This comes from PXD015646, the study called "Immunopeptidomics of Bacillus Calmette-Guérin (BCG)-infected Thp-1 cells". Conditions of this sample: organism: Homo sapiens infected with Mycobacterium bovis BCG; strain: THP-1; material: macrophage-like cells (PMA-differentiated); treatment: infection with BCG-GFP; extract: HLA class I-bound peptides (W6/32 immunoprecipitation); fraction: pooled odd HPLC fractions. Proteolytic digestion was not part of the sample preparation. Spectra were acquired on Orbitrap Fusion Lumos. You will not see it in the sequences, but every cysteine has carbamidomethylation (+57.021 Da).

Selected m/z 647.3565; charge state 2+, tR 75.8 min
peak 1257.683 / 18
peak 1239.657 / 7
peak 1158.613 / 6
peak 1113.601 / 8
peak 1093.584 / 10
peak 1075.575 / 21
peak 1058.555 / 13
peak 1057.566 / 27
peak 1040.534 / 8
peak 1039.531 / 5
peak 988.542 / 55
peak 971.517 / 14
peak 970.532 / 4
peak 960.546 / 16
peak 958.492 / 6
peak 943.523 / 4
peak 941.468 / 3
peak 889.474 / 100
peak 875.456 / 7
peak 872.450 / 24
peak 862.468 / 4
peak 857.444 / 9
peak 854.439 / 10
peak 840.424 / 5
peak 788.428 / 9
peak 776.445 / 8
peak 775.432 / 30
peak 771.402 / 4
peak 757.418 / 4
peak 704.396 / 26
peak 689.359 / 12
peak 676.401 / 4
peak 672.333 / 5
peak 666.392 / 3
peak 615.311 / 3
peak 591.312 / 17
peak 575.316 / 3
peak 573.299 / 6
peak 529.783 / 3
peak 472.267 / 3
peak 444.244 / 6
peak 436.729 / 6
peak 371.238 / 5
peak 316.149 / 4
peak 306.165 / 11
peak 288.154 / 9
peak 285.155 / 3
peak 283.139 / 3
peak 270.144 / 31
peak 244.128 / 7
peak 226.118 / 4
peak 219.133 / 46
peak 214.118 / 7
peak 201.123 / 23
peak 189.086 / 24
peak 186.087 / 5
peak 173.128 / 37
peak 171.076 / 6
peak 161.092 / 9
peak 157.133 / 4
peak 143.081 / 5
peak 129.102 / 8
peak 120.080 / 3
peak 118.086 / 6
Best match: SLDKFLANVSTV, 99%
Elemental formula: C58H96N14O19 | Error: +0.6 ppm | Backbone bonds with an ion: 10 of 11 | Source protein: Hemoglobin subunit alpha (HBA, P01966) | Residues: 125-136 | Residues whose order the peaks leave open: S1-L2
Peaks accounted for: b8 (889.474), b9 (988.542), y2 (219.133), a2 (173.128), b7 (775.432), b10-H2O (1057.566), b6 (704.396), b8-NH3 (872.450), internal-ST (189.086), b2 (201.123), b10 (1075.575), b5 (591.312), y9-H2O (960.546), b9-NH3 (971.517), b10-NH3 (1058.555), y3 (306.165), y10 (1093.584), a3 (288.154), internal-ST-CO (161.092), internal-DK (244.128), internal-NV (214.118), b5-H2O (573.299), y1 (118.086), b11-H2O (1158.613), internal-ST-H2O (171.076), b4 (444.244), b8-NH3++ (436.729), internal-AN (186.087), a6 (676.401), b9-H2O (970.532), b7-H2O (757.418), b3 (316.149), internal-ANV (285.155), b10-NH3++ (529.783), immonium F (120.080)